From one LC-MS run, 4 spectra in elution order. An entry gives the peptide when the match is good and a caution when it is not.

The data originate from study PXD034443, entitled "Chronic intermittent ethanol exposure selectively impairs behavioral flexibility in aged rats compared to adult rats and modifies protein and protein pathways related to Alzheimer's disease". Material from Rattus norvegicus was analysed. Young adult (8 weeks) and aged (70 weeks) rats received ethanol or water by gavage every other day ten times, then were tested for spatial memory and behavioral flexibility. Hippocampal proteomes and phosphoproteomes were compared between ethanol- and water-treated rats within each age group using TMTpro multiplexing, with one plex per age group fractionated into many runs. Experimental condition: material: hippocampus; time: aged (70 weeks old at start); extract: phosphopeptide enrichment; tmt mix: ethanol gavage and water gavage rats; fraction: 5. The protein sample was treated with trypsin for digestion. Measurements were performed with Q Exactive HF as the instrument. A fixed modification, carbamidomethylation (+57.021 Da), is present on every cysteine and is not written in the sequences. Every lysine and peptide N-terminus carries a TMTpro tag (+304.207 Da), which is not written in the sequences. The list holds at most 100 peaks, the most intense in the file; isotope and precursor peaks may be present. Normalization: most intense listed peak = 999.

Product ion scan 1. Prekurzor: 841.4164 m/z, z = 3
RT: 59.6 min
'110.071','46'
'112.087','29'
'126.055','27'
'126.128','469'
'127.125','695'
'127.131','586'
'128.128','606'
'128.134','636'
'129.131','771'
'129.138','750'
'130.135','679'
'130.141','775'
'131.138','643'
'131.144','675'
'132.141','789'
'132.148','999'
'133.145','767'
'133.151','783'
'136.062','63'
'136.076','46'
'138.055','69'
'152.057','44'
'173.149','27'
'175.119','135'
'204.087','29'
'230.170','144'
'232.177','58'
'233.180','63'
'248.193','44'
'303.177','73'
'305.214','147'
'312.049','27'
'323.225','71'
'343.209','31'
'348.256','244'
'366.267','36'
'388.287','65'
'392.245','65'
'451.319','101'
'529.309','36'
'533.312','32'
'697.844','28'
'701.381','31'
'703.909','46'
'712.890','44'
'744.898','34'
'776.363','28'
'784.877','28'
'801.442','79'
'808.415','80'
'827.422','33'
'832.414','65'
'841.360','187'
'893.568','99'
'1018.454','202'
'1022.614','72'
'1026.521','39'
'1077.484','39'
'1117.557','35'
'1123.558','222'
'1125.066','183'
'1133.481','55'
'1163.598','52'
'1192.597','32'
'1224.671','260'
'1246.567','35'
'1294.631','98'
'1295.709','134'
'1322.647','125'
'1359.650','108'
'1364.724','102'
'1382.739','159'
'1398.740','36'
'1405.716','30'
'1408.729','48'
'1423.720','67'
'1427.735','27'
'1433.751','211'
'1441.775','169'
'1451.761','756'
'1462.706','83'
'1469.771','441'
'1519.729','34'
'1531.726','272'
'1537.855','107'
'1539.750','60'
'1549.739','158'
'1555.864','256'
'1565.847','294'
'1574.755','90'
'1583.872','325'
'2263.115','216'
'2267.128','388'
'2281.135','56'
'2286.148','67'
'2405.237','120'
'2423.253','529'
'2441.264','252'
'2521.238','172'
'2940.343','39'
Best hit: GS(ph)SKDLLDNQSQEEQR
How sure: uncertain
Other contenders: GSS(ph)KDLLDNQSQEEQR, outside chance
The doubt is over which residue is modified.
Annotation for the first candidate:
175.119 y_1 +R
303.177 y_2 +Q
1018.454 y_8
1133.481 y_9 +D
1246.567 y_10 +L
1359.650 y_11 +L
1163.598 b_5
533.312 b_5-H3PO4^2
703.909 b_8-H3PO4^2
112.087 imm. R-NH3
305.214 intact tag
126.128 tag reporter
127.125 tag reporter
127.131 tag reporter
128.128 tag reporter
128.134 tag reporter
129.131 tag reporter
129.138 tag reporter
130.135 tag reporter
130.141 tag reporter
131.138 tag reporter
131.144 tag reporter
132.141 tag reporter
132.148 tag reporter
133.145 tag reporter
133.151 tag reporter

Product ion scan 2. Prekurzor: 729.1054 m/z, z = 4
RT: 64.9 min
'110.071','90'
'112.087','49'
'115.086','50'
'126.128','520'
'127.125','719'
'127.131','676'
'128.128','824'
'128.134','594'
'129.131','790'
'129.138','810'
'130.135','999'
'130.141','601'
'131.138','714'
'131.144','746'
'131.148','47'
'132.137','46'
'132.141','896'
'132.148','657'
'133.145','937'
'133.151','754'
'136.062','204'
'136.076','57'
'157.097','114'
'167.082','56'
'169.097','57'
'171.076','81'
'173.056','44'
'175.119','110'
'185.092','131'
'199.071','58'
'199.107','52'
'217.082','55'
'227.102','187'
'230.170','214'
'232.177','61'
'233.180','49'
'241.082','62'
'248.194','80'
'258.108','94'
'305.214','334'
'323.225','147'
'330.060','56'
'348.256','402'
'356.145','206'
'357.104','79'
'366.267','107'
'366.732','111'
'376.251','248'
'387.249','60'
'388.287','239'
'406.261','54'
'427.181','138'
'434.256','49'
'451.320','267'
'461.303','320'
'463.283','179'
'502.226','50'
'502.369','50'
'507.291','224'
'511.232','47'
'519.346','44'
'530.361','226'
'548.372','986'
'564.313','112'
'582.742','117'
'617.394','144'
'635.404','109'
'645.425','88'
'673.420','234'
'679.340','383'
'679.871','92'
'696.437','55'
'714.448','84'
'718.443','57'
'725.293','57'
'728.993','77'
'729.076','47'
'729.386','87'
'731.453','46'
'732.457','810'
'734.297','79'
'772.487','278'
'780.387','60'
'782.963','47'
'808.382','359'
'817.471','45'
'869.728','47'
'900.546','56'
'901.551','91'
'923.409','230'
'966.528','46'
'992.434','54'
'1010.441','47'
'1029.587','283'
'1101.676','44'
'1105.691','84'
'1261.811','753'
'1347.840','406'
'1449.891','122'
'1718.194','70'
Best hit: AMGDEDSGDS(ph)DTSPKPSPK
How sure: favoured
Other contenders: AMGDEDS(ph)GDSDTSPKPSPK, outside chance
The doubt is over which residue is modified.
Annotation for the first candidate:
451.320 y_1 +K
548.372 y_2 +P
635.404 y_3 +S
732.457 y_4 +P
366.732 y_4^2
1261.811 y_6 +PK
1449.891 y_8 +TS
782.963 y_9^2 +D
376.251 b_1 +A
507.291 b_2 +M
564.313 b_3 +G
679.340 b_4 +D
808.382 b_5 +E
923.409 b_6 +D
1010.441 b_7 +S
530.361 y_2-H2O
617.394 y_3-H2O
714.448 y_4-H2O
817.471 y_10-H3PO4^2
992.434 b_7-H2O
348.256 a_1
780.387 a_5
157.097 internal SP-CO
167.082 internal SP-H2O
173.056 internal GD
185.092 internal SP
199.071 internal DT-H2O
217.082 internal DT
718.443 internal TSPK
305.214 intact tag
126.128 tag reporter
127.125 tag reporter
127.131 tag reporter
128.128 tag reporter
128.134 tag reporter
129.131 tag reporter
129.138 tag reporter
130.135 tag reporter
130.141 tag reporter
131.138 tag reporter
131.144 tag reporter
131.148 tag reporter
132.137 tag reporter
132.141 tag reporter
132.148 tag reporter
133.145 tag reporter
133.151 tag reporter

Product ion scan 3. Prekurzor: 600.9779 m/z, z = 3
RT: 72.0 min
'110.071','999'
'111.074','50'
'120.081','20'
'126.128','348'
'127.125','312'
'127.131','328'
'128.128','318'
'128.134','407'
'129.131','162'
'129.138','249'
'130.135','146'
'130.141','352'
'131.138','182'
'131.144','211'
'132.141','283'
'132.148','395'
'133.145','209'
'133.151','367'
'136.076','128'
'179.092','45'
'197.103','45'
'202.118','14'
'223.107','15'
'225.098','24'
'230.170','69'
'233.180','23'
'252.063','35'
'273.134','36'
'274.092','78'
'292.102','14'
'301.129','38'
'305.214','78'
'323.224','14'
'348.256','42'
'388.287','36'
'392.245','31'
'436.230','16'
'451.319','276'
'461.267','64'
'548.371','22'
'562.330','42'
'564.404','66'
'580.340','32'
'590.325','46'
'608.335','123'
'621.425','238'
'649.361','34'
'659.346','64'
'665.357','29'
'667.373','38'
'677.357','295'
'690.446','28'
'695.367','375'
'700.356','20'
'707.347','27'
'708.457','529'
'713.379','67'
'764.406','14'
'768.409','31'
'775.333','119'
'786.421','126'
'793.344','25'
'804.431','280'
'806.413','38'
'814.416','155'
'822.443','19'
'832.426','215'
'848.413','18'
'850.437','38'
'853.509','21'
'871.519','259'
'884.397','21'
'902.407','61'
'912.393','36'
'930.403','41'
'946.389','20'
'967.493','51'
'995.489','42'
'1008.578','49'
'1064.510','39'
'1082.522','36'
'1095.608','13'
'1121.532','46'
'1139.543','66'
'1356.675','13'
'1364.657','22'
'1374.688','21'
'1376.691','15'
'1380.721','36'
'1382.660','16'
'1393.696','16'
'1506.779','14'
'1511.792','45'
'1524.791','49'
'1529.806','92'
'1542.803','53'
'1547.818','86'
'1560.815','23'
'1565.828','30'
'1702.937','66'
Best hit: SS(ph)FSHYSGLK
How sure: probable
Other contenders: S(ph)SFSHYSGLK, outside chance
The doubt is over which residue is modified.
Elemental formula: C66[13C]14H124N15[15N]4O25P; Monoisotopic mass: 1799.9104 Da; Mass error: +0.8 ppm; Share of listed intensity explained: 76%
Annotation for the first candidate:
451.319 y_1 +K
564.404 y_2 +L
621.425 y_3 +G
708.457 y_4 +S
871.519 y_5 +Y
1008.578 y_6 +H
1095.608 y_7 +S
392.245 b_1 +S
793.344 b_4 +S(ph)FS
930.403 b_5 +H
690.446 y_4-H2O
853.509 y_5-H2O
461.267 b_2-H3PO4
608.335 b_3-H3PO4
695.367 b_4-H3PO4
775.333 b_4-H2O
832.426 b_5-H3PO4
912.393 b_5-H2O
995.489 b_6-H3PO4
1082.522 b_7-H3PO4
1139.543 b_8-H3PO4
902.407 a_5
197.103 internal SH-CO
225.098 internal SH
273.134 internal HY-CO
301.129 internal HY
110.071 imm. H
120.081 imm. F
136.076 imm. Y
305.214 intact tag
126.128 tag reporter
127.125 tag reporter
127.131 tag reporter
128.128 tag reporter
128.134 tag reporter
129.131 tag reporter
129.138 tag reporter
130.135 tag reporter
130.141 tag reporter
131.138 tag reporter
131.144 tag reporter
132.141 tag reporter
132.148 tag reporter
133.145 tag reporter
133.151 tag reporter
111.074 imm. H+i

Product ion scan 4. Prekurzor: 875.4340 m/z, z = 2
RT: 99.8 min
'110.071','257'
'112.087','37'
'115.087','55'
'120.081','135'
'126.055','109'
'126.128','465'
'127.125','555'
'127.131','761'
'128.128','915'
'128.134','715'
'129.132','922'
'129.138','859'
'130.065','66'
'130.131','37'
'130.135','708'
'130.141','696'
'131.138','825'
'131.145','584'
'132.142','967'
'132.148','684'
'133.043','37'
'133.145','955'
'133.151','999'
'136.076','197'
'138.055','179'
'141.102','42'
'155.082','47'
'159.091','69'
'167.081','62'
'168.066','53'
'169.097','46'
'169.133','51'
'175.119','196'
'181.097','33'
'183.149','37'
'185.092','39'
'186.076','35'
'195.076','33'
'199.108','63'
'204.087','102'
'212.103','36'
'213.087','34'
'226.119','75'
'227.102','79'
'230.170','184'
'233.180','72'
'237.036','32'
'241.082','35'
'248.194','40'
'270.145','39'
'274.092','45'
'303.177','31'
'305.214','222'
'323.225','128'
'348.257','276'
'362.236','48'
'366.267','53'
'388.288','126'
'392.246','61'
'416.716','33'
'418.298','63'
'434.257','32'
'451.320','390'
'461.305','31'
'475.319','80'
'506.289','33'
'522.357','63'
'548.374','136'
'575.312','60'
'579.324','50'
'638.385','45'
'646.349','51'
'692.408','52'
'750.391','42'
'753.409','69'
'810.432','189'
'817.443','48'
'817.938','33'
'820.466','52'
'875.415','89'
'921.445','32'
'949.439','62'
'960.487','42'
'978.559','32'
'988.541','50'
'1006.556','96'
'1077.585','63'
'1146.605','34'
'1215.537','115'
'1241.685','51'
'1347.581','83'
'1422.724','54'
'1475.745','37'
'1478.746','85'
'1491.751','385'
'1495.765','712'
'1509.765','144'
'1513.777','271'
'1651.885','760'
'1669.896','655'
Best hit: SNS(ph)AWQIYLQR
How sure: probable
Elemental formula: C69[13C]7H118N19[15N]2O24P; Monoisotopic mass: 1748.8572 Da; Mass error: -2.1 ppm; Share of listed intensity explained: 62%
Annotation:
175.119 y_1 +R
303.177 y_2 +Q
579.324 y_4 +YL
692.408 y_5 +I
820.466 y_6 +Q
1077.585 y_8 +AW
392.246 b_1 +S
506.289 b_2 +N
1146.605 y_9-H3PO4
575.312 b_3-H3PO4
646.349 b_4-H3PO4
960.487 b_6-H3PO4
112.087 imm. R-NH3
136.076 imm. Y
159.091 imm. W
305.214 intact tag
126.128 tag reporter
127.125 tag reporter
127.131 tag reporter
128.128 tag reporter
128.134 tag reporter
129.132 tag reporter
129.138 tag reporter
130.131 tag reporter
130.135 tag reporter
130.141 tag reporter
131.138 tag reporter
131.145 tag reporter
132.142 tag reporter
132.148 tag reporter
133.145 tag reporter
133.151 tag reporter